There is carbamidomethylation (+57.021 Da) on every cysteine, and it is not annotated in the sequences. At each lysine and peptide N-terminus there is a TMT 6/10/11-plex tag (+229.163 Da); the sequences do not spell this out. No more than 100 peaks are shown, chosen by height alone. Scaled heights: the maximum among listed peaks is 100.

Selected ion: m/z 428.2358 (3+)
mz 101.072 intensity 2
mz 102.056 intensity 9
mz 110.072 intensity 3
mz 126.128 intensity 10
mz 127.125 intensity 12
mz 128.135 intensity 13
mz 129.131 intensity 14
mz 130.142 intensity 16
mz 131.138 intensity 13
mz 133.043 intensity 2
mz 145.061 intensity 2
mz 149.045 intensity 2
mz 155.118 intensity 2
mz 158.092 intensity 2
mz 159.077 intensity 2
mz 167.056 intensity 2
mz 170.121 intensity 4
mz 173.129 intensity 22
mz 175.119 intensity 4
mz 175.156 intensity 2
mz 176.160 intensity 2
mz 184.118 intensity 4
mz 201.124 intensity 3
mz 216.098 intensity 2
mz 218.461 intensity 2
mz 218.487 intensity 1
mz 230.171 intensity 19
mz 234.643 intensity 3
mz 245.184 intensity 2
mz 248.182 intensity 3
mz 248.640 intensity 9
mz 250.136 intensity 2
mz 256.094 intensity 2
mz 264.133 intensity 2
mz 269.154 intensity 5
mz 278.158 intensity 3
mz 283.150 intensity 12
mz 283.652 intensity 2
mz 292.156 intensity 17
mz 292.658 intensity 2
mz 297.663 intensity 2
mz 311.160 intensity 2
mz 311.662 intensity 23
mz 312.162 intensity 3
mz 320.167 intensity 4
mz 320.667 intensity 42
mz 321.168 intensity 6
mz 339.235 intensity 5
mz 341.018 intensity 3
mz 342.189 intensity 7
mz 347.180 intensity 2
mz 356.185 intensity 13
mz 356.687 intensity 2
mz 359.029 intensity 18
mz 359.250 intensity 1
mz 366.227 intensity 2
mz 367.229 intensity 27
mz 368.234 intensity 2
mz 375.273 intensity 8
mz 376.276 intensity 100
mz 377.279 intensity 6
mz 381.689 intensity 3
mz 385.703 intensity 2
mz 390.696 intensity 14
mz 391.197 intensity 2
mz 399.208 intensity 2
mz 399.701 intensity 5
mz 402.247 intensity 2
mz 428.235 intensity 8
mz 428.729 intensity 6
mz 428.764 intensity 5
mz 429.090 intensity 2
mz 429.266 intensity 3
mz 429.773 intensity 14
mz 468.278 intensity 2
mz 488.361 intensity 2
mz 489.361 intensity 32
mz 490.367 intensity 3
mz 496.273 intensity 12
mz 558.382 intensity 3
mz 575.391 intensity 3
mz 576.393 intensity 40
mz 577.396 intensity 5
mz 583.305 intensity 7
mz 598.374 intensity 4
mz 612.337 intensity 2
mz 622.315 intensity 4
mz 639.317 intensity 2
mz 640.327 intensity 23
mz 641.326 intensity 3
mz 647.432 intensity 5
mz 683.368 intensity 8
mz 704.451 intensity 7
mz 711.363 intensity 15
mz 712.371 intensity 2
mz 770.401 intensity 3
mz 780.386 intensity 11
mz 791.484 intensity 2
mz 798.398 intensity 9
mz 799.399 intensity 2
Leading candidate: HCASPVLNR
P(correct): 0.90
Calculated mass: 1281.6815 Da
Bonds covered: 5 of 8
Residues the ladder does not order: A3-S4, P5-V6, L7-N8
Matched peaks: b1 (367.229), tag ion (230.171), reporter ion (130.142), reporter ion (129.131), reporter ion (131.138), reporter ion (128.135), reporter ion (127.125), reporter ion (126.128), parent+++ (428.235), a1 (339.235), b1++ (184.118), y1 (175.119), y5 (598.374), imm(H) (110.072), b2++ (264.133), b1 iso1 (368.234), y3 (402.247), y1-NH3 (158.092), imm(C(cam)) (133.043)

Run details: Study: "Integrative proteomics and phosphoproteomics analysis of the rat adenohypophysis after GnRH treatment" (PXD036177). This one is from Rattus norvegicus. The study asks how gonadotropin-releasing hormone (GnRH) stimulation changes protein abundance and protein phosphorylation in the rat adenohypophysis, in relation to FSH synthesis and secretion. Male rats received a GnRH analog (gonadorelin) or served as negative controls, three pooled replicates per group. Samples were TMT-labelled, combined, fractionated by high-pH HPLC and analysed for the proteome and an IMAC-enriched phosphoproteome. Recorded for this sample: material: adenohypophysis; multiplexed conditions: negative control and GnRH (gonadorelin) treated. For digestion, trypsin was used. Instrument = Q Exactive HF; fragmentation = HCD.